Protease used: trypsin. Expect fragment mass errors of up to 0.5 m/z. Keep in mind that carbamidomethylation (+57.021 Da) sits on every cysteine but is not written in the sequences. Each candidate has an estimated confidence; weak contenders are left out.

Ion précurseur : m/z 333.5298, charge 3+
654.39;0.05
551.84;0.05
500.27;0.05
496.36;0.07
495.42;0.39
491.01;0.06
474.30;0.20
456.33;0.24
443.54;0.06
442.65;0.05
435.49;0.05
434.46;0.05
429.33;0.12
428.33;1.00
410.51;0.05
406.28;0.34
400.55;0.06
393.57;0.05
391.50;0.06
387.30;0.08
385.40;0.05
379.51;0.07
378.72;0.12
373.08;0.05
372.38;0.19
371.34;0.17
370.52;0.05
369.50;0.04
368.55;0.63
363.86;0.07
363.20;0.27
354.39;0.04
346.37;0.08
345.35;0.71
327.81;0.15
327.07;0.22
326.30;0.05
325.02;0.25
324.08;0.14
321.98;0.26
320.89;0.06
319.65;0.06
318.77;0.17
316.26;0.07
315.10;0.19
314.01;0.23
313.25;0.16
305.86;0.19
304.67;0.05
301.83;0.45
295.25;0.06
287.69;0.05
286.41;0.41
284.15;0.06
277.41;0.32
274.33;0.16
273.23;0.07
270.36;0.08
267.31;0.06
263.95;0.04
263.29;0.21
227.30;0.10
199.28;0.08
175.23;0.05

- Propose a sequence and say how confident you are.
  RITGPEAVR
Chance of being right: 0.99
Alternatives: n/a

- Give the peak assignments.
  {"175.23": "y1", "263.29": "b5++", "270.36": "b2", "274.33": "y2", "286.41": "y5++", "305.86": "y6-H2O++", "318.77": "b6-H2O++", "345.35": "y3", "363.20": "b7++", "371.34": "b3", "428.33": "b4", "429.33": "b4 isotope", "456.33": "y4-H2O", "474.30": "y4", "654.39": "b6"}